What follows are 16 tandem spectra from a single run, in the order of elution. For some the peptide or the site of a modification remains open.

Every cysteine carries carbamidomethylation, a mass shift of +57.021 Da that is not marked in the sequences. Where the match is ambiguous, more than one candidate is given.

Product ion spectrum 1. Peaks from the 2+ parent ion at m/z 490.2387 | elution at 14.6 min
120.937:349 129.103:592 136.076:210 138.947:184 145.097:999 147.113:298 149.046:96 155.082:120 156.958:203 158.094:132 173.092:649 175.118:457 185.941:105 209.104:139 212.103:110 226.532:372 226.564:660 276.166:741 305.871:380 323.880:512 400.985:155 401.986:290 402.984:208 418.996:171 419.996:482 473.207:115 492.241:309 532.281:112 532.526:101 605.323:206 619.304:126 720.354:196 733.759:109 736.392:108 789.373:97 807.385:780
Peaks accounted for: 175.118: y1 +R; 276.166: y2 +T; 492.241: y4 +TD; 605.323: y5 +I; 720.354: y6 +D; 807.385: y7 +S; 173.092: b2 +TA; 158.094: y1-NH3; 789.373: y7-H2O; 155.082: b2-H2O; 145.097: a2
Top hit: TASDITDTR (confidence 99%)

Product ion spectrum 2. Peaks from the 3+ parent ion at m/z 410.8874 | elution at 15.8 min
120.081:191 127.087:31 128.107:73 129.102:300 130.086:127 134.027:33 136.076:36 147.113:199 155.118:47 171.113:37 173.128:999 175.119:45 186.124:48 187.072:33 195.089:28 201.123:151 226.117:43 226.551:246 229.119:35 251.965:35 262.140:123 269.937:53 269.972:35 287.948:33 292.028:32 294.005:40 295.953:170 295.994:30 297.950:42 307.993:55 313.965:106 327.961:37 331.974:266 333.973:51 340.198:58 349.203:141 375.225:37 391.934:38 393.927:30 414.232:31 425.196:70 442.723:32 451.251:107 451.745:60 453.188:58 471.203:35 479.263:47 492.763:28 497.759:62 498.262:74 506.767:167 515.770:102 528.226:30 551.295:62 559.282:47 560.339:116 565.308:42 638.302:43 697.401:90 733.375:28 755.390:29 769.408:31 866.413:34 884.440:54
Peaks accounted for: 147.113: y1 +K; 262.140: y2 +D; 375.225: y3 +L; 560.339: y5 +GK; 697.401: y6 +H; 349.203: y6²⁺; 451.251: y8²⁺ +GF; 515.770: y9²⁺ +E; 565.308: y10²⁺ +V; 201.123: b2 +TV; 129.102: y1-H2O; 130.086: y1-NH3; 340.198: y6-H2O²⁺; 506.767: y9-H2O²⁺; 173.128: a2; 186.124: GK internal; 187.072: EG internal; 195.089: HG internal; 229.119: VE internal; 471.203: EGFH internal; 120.081: imm(F)
Top hit: TVEGFHGKLDK (confidence 99%)

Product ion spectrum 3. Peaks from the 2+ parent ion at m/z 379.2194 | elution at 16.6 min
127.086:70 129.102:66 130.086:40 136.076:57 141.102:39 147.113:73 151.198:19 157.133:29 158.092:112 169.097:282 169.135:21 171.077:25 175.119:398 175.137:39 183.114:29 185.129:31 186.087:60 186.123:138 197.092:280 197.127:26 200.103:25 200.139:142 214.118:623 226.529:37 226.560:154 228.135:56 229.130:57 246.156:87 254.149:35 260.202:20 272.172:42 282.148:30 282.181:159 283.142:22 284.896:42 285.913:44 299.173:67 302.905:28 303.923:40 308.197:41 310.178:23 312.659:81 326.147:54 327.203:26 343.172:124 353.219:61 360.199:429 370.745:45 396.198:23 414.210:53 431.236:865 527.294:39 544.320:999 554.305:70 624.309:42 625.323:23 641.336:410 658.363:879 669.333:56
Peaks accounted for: 175.119: y1 +R; 246.156: y2 +A; 360.199: y3 +N; 431.236: y4 +A; 544.320: y5 +L; 658.363: y6 +N; 214.118: b2 +VN; 327.203: b3 +L; 158.092: y1-NH3; 229.130: y2-NH3; 343.172: y3-NH3; 414.210: y4-NH3; 527.294: y5-NH3; 641.336: y6-NH3; 197.092: b2-NH3; 310.178: b3-NH3; 186.123: a2; 157.133: LA-CO internal; 185.129: LA internal; 186.087: AN internal; 200.139: NL-CO internal; 228.135: NL internal; 299.173: NLA internal
Top hit: VNLANAR (confidence 99%)

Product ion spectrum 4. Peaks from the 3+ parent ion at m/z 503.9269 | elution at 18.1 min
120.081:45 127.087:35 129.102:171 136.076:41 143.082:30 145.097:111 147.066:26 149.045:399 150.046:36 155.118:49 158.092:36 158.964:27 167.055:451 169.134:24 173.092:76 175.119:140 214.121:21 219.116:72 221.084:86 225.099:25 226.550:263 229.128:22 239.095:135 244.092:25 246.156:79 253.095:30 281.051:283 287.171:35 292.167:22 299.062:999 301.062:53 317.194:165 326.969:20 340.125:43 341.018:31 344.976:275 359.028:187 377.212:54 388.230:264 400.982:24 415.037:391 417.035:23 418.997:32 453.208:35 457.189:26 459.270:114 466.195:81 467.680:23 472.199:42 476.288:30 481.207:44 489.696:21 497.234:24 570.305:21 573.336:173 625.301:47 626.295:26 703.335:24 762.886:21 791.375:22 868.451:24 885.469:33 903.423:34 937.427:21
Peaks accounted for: 175.119: y1 +R; 377.212: y3 +TT; 476.288: y4 +V; 573.336: y5 +P; 287.171: y5²⁺; 885.469: y8 +PSQ; 173.092: b2 +TA; 625.301: b6; 937.427: b9 +PSQ; 158.092: y1-NH3; 868.451: y8-NH3; 791.375: b8-H2O; 145.097: a2
Top hit: TALSHDPSQPVTTR (confidence 90%)

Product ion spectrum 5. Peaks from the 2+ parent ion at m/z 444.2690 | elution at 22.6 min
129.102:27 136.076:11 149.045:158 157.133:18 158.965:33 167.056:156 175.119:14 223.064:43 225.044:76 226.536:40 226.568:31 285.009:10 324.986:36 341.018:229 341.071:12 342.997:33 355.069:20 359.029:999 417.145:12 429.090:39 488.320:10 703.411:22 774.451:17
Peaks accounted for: 175.119: y1 +R; 488.320: y4 +TLV; 703.411: y6 +SQ; 774.451: y7 +A; 157.133: a2
Top hit: LASQTLVR (confidence 90%)

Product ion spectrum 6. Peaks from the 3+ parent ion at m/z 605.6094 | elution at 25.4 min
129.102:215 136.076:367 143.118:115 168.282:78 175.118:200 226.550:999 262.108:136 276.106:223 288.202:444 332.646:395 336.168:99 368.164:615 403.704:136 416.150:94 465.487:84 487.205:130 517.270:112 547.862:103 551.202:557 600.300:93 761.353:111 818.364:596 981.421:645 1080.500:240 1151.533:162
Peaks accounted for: 175.118: y1 +R; 288.202: y2 +L; 517.270: y4 +ND; 761.353: y6 +ED; 818.364: y7 +G; 981.421: y8 +Y; 1080.500: y9 +V; 1151.533: y10 +A; 551.202: b4; 276.106: b4²⁺; 332.646: b5²⁺ +I; 368.164: b6²⁺ +A; 487.205: b4-CH4SO; 136.076: imm(Y)
Top hit: HM[Oxidation]EHIAVYGEDNDLR (confidence 99%)

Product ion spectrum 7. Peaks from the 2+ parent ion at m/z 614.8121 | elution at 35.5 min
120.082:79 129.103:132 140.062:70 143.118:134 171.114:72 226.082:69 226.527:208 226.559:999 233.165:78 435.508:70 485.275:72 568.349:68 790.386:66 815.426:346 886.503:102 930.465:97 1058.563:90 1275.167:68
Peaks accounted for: 815.426: y7; 930.465: y8 +D; 171.114: b2 +GL; 485.275: y4-NH3; 143.118: a2
Top hit: GLQDPESVEVR (confidence 90%)

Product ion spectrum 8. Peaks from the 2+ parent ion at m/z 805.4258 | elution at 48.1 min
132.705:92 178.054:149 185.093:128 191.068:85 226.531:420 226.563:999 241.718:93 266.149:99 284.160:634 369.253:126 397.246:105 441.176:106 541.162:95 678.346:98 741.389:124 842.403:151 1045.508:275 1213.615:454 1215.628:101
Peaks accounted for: 1045.508: y10; 1213.615: y12 +PA; 185.093: b2 +SP; 284.160: b3 +V; 397.246: b4 +L; 266.149: b3-H2O; 369.253: a4
Top hit: SPVLPAPEAASTDINK (confidence 90%)

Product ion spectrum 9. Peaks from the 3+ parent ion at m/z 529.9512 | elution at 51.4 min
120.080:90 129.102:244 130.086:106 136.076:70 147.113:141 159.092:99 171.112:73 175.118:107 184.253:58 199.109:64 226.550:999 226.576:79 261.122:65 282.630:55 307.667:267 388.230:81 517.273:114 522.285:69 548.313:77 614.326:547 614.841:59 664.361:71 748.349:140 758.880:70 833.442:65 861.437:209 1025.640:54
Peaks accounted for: 175.118: y1 +R; 388.230: y4 +AAA; 517.273: y5 +E; 614.326: y6 +P; 307.667: y6²⁺; 748.349: b6; 861.437: b7 +I; 833.442: a7; 120.080: imm(F)
Top hit: KFVDEEIIPEAAAR (confidence 90%)

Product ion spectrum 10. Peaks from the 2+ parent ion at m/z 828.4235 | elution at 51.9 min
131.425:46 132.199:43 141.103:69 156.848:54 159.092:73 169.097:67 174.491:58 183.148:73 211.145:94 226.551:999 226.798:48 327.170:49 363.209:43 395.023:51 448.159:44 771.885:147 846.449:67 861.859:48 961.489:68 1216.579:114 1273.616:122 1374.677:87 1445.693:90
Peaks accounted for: 846.449: y8; 961.489: y9 +D; 1216.579: y12 +PSA; 1273.616: y13 +G; 1374.677: y14 +T; 1445.693: y15 +A; 771.885: y16²⁺ +P; 211.145: b2 +IP; 183.148: a2; 327.170: PATG internal; 159.092: imm(W)
Top hit: IPATGPSADGGTGWQIK (confidence 90%)

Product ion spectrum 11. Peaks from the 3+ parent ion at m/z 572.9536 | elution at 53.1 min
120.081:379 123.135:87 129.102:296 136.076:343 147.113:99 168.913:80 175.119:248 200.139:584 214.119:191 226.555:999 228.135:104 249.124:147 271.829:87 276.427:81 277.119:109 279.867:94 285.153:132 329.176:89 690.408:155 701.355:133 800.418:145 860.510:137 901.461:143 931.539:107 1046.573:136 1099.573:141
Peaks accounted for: 175.119: y1 +R; 701.355: y5; 800.418: y6 +V; 901.461: y7 +T; 1099.573: y9 +PT; 228.135: b2 +NI; 200.139: a2; 120.081: imm(F)
Top hit: NIFENPTTVQFNHR (confidence 90%)

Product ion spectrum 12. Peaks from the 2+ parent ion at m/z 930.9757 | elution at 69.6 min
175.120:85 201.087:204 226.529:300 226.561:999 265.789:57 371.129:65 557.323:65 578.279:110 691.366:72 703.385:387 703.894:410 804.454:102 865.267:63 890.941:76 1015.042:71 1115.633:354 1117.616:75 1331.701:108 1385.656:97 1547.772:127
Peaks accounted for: 578.279: y6; 691.366: y7 +L; 804.454: y8 +L; 1115.633: y11 +PTL; 1331.701: y13 +SE; 1547.772: y15 +SE; 201.087: b2 +EA
Top hit: EAISESEPTLLLSASADK (confidence 90%)

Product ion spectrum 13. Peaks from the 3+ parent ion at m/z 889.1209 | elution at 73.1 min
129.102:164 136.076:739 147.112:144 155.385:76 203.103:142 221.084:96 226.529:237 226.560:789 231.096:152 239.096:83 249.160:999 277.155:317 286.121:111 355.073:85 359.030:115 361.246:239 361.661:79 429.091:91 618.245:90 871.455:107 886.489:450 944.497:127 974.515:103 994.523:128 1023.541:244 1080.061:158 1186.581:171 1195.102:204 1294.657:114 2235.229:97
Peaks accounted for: 147.112: y1 +K; 361.246: y3 +TI; 886.489: y16²⁺; 994.523: y18²⁺ +TD; 1080.061: y20²⁺ +NG; 1195.102: y22²⁺ +TE; 277.155: b2 +YI; 129.102: y1-H2O; 1186.581: y22-NH3²⁺; 249.160: a2; 203.103: TE-CO internal; 231.096: TE internal; 136.076: imm(Y)
Top hit: YITENGTDPITGDKLEESDLITIK (confidence 90%)

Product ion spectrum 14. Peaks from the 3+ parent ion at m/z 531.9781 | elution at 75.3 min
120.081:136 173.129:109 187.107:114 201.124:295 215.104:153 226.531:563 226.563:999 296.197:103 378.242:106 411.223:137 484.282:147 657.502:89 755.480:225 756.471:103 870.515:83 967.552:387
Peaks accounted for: 755.480: y6; 378.242: y6²⁺; 870.515: y7 +D; 967.552: y8 +P; 484.282: y8²⁺; 215.104: b2 +VD; 187.107: a2
Top hit: VDLSLVPDIRPELK (confidence 90%)

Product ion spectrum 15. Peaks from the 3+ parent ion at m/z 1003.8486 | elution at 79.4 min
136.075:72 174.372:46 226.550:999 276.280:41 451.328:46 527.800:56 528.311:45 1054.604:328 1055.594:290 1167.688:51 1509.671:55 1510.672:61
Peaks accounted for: 1054.604: y10; 527.800: y10²⁺; 1167.688: y11 +L; 1509.671: b14; 136.075: imm(Y); 1510.672: b14 M+1
Top hit: RGEVGTTDSVNYTEYGLLPTGQVNLIGR (confidence 60%)

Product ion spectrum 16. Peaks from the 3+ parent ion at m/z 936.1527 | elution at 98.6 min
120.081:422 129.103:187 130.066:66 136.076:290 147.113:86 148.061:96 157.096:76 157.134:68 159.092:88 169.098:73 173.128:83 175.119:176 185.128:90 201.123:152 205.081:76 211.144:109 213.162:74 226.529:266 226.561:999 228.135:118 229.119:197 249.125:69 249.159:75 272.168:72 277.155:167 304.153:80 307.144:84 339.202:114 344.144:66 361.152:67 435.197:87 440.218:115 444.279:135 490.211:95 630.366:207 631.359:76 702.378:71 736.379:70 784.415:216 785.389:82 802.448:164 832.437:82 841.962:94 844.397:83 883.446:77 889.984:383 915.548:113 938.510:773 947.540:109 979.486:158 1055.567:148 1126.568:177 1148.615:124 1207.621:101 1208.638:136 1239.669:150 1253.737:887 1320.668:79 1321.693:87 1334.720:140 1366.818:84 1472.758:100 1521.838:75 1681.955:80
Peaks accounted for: 175.119: y1 +R; 1148.615: y10; 1334.720: y11 +W; 736.379: y12²⁺ +H; 889.984: y15²⁺ +PPL; 938.510: y16²⁺ +P; 229.119: b2 +VE; 344.144: b3 +D; 1472.758: b14; 631.359: y5-H2O; 784.415: y13-NH3²⁺; 832.437: y14-H2O²⁺; 201.123: a2; 120.081: imm(F); 159.092: imm(W)
Top hit: VEDSTQASIPPPLHWDLVTALDFVR (confidence 90%)

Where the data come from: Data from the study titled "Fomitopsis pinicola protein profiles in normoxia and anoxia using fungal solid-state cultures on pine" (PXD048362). Organism: Fomitopsis pinicola. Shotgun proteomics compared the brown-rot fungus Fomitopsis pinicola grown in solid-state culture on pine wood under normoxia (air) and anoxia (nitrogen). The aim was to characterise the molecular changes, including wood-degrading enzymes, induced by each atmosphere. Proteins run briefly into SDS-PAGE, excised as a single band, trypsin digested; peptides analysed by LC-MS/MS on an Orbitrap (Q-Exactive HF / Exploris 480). Protein digestion was performed with trypsin. The experiment used Orbitrap Exploris 480 as its mass spectrometer.